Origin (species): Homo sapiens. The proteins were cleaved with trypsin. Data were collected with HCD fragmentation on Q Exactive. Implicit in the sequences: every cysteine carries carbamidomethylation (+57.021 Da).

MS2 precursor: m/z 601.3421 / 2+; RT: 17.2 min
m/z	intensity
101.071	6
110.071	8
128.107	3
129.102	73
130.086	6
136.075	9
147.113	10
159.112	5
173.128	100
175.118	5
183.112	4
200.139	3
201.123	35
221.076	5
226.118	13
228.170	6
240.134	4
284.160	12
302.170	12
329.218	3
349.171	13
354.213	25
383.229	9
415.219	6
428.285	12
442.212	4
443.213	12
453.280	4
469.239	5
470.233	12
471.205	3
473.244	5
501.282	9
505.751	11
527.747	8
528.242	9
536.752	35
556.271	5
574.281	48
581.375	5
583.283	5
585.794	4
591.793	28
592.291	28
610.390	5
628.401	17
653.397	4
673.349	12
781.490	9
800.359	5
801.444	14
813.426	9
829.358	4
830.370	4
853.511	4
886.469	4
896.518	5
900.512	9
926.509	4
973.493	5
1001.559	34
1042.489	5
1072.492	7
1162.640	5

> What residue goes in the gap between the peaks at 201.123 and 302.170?
The difference is 101.047, which corresponds to threonine (T), residue mass 101.048.

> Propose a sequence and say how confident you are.
1. TVTVKVPQKN[Deamidated]S | probable, 95%

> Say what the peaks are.
y(2) +N[Deamidated]S 221.08, y(3) +K 349.17, y(5) +PQ 574.28, y(6) +V 673.35, y(7) +K 801.44, y(8) +V 900.51, y(9) +T 1001.56, y(9)++ 501.28, b(2) +TV 201.12, b(3) +T 302.17, b(6) +VKV 628.40, b(8) +PQ 853.51, y(5)-H2O 556.27, b(2)-H2O 183.11, b(3)-H2O 284.16, b(4)-H2O 383.23, b(6)-H2O 610.39, a(2) 173.13, int PQ 226.12, int VK 228.17, int TVK 329.22, int PQK 354.21, int VTVK 428.29, int KVPQ 453.28, int PQKN[Deamidated] 469.24, imm Q 101.07

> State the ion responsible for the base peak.
The signal at m/z 173.128 corresponds to a(2), namely the first 2 residues (TV), charge 1+, minus CO.